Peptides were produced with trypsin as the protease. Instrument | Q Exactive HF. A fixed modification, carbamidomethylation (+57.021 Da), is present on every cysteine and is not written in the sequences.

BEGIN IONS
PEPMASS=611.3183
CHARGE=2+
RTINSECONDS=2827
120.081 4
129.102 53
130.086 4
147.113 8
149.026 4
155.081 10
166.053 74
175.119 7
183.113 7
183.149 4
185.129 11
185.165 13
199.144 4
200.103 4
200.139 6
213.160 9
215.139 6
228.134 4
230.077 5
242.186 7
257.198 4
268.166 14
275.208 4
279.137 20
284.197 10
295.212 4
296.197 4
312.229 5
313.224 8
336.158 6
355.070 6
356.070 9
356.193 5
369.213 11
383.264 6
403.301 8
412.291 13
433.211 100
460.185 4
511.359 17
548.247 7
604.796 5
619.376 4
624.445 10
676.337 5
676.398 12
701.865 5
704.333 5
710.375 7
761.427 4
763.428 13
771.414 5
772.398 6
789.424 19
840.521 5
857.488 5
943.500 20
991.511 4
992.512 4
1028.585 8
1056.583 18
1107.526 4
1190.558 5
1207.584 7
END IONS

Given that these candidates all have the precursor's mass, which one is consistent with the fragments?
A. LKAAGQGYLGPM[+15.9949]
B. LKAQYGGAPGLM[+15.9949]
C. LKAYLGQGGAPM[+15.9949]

Option B. The b and y ion matches total 6 for A, 9 for B and 4 for C.

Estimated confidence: 99%
Ion assignments: y4 433.211, y1 166.053, b10 943.500, y2 279.137, b8 789.424, b11 1056.583, internal PGL 268.166, y4-CH4SO 369.213, internal PG 155.081, b3 313.224, a11 1028.585, b2 242.186, y2-CH4SO 215.139, y3 336.158, internal KA 200.139, b8-NH3 772.398, b8-H2O 771.414, internal AQ 200.103, b3-H2O 295.212, a8 761.427, b3-NH3 296.197